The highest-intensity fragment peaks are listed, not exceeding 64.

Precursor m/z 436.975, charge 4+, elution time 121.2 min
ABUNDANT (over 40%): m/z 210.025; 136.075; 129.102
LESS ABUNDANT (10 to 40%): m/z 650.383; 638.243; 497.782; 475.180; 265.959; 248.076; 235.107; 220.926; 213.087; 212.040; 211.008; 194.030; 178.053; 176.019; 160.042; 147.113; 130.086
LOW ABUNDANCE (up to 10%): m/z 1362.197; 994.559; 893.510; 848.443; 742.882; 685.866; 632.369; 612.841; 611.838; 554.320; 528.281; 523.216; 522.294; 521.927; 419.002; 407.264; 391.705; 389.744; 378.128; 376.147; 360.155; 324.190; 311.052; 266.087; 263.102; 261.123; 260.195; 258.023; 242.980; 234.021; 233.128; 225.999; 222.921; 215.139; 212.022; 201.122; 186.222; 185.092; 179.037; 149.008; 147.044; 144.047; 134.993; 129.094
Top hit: YPDFDLTDKKDFIK - confident, 99%
Modifications: none
Calculated mass: 1743.8720 Da
Share of listed intensity explained: 47%
Cleavages seen: 12 of 13
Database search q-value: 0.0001
Order not shown by the fragments: Y1-P2
Annotation: 129.102 y1-H2O, 130.086 y1-NH3, 136.075 immonium Y, 147.113 y1, 233.128 a2, 260.195 y2, 261.123 b2, 360.155 PDF internal, 376.147 b3, 378.128 DFD internal, 389.744 y6 2+, 407.264 y3, 475.180 PDFD internal, 497.782 y8 2+, 522.294 y4, 523.216 b4, 554.320 y9 2+, 611.838 y10 2+, 632.369 y5-H2O, 638.243 b5, 650.383 y5, 742.882 y12 2+, 893.510 y7, 994.559 y8

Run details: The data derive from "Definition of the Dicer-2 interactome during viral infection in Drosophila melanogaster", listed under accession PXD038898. Organism(s): Drosophila melanogaster. Enzymatic digestion was performed using trypsin. Mass spectrometer: Q Exactive.